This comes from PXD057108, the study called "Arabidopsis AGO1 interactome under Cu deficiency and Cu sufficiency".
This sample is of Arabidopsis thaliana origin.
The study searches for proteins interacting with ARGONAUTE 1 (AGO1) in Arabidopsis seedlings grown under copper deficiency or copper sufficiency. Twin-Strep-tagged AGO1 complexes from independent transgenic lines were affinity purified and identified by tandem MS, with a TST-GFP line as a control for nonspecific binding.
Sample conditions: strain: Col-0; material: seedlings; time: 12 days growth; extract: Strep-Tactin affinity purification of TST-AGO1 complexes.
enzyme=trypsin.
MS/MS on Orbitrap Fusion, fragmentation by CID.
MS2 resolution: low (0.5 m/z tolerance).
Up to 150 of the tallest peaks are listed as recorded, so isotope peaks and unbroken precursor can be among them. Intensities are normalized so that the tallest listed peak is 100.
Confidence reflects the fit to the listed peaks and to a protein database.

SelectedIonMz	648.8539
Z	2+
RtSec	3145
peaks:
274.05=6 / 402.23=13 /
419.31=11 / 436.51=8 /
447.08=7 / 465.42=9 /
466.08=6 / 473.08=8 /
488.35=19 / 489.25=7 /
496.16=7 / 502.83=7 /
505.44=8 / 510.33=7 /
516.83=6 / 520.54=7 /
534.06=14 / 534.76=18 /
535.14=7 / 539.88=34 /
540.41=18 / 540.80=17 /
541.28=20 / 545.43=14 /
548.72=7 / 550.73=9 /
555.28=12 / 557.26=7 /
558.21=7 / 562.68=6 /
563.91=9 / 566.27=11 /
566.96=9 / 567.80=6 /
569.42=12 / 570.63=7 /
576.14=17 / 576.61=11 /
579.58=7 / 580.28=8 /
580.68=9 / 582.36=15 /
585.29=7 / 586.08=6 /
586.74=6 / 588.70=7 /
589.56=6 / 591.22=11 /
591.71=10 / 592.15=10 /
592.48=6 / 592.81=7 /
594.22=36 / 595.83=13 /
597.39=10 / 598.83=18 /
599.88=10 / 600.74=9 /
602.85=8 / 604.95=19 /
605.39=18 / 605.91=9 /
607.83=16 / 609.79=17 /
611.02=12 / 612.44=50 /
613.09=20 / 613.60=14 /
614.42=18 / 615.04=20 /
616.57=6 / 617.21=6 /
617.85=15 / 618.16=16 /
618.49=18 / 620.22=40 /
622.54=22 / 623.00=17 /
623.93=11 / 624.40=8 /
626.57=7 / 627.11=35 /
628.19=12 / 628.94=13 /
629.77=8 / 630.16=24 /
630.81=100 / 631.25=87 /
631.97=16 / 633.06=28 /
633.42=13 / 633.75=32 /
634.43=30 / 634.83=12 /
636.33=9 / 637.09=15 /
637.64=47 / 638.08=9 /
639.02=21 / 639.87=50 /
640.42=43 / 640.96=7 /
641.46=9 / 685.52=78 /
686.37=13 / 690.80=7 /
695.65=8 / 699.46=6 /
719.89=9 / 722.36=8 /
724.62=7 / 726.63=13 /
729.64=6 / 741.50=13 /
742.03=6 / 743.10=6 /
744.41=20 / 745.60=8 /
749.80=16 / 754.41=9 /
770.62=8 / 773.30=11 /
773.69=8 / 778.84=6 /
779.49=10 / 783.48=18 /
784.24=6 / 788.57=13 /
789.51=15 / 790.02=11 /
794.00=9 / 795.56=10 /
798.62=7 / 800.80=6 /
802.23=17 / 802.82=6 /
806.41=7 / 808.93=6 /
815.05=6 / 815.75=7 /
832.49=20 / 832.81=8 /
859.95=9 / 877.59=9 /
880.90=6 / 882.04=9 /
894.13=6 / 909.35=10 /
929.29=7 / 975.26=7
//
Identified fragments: 402.23 y3; 685.52 y6; 832.49 y7; 465.42 b4; 612.44 b5; 639.87 precursor-H2O++; 686.37 y6 iso1
Sequences that fit:
- VTTYFPSVNLR (very likely, 90%)
PTMs: none; Calculated mass: 1295.6874 Da; Error: +4.5 ppm; Observed mass: 1295.693 Da; Order not fixed by the main ion series: V1-Y4, P6-V8, N9-R11